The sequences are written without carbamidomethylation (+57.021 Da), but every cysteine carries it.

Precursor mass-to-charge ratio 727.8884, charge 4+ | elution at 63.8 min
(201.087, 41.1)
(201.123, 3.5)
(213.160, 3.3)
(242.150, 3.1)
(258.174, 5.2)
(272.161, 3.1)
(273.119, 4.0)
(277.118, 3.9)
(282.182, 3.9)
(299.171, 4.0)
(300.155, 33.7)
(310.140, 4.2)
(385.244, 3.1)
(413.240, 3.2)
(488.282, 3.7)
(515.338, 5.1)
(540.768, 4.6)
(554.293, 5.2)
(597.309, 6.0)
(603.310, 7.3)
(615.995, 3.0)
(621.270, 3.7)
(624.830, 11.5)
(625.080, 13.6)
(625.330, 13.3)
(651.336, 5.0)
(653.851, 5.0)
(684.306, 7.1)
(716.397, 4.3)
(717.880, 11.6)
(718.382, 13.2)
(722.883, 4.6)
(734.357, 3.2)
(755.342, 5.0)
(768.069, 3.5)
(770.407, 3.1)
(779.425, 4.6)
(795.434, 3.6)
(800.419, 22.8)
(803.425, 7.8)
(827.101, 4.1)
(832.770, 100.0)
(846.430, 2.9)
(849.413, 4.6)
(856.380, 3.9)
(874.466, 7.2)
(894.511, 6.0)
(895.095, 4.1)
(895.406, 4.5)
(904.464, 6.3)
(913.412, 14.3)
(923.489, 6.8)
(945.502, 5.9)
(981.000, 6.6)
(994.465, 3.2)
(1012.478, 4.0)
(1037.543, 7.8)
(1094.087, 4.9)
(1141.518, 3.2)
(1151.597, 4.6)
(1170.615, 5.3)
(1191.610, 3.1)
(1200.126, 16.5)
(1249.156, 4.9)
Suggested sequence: AEVLPPDIIDCKLELLGECLDALRR
Confidence: secure, 99%
Molecular formula: C126H214N34O40S2 | Mass error: +1.6 ppm | Bonds covered: 12 of 24 | Species: Cupriavidus necator | Order not fixed by the main ion series: A1-E2, C11-K12, E14-D21, A22-R25
Peaks accounted for:
- y4, 515.34
- y4++, 258.17
- y12++, 722.88
- y13++ +L, 779.43
- y15++ +CK, 923.49
- y15+++, 616.00
- y16++ +D, 981.00
- y17++ +I, 1037.54
- y18++ +I, 1094.09
- y19++ +D, 1151.60
- y19+++, 768.07
- y20++ +P, 1200.13
- y20+++, 800.42
- y21+++ +P, 832.77
- b2 +AE, 201.09
- b3 +V, 300.16
- b4 +L, 413.24
- y20-NH3++, 1191.61
- a3, 272.16
- a4, 385.24
- int(VL), 213.16
- int(PPD), 310.14
- int(PPDIID), 651.34
Likely also present: AGGSPAILQVFEVGTATMM[+15.9949]SAK, charge 3, m/z 728.03; its peaks: b4 273.12, b7 554.29, y6 684.31, y7 755.34, b9 795.43, b10 894.51, y9 913.41, y10 1012.48, y11 1141.52, b12 1170.62

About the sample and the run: Source organism: Cupriavidus necator H16. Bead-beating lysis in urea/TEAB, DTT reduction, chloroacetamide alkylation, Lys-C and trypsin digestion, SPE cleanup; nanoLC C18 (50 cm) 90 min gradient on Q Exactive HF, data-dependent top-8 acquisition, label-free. Sample conditions: strain: H16 (DSM 428); genome: GCA_000009285.2; material: whole cells; setting: chemostat steady state; medium: minimal medium, ammonium limitation (fructose carbon source); dilution rate: 0.25 per hour. Cleavage enzyme: trypsin. The instrument was Q Exactive HF, and the fragmentation method was HCD.